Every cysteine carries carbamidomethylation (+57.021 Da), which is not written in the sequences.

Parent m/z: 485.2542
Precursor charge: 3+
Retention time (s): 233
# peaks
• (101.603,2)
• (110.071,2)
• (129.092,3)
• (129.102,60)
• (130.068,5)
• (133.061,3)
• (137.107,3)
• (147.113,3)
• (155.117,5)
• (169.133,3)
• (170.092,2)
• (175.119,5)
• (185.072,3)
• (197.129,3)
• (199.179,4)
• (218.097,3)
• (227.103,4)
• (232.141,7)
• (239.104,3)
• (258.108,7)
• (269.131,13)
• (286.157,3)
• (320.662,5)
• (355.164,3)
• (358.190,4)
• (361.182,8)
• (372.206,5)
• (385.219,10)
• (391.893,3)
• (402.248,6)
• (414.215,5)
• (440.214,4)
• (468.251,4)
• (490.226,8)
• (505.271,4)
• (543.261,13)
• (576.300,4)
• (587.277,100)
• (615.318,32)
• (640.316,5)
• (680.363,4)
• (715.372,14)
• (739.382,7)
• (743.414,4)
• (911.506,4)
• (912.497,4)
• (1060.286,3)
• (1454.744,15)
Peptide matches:
#1 LYYFKYSSVQR (fairly high, 90%)
Modifications: none
Molecular formula: C70H100N16O18
Calculated monoisotopic mass: 1452.7402 Da
Cleavages seen: 6 of 10
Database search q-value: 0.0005
Precursor neutral mass: 1452.741 Da
Assigned peaks:
- y1, 175.119
- b5++, 358.190
- y6-H2O++, 361.182
- y3-NH3, 385.219
- y3, 402.248
- b3, 440.214
- y5, 576.300
- b4, 587.277
- b10++, 640.316
- b5, 715.372
- y6, 739.382

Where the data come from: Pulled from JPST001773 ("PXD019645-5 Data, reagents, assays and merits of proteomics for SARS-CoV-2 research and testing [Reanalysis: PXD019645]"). Deep-scale proteomes of cell line models used in SARS-CoV-2 research (Calu-3, Caco-2, ACE2-transfected A549, Vero E6) and proteome changes upon viral infection of Vero E6 cells, reanalysed here. Protease for the digest: trypsin. The instrument in this experiment was Orbitrap Fusion Lumos.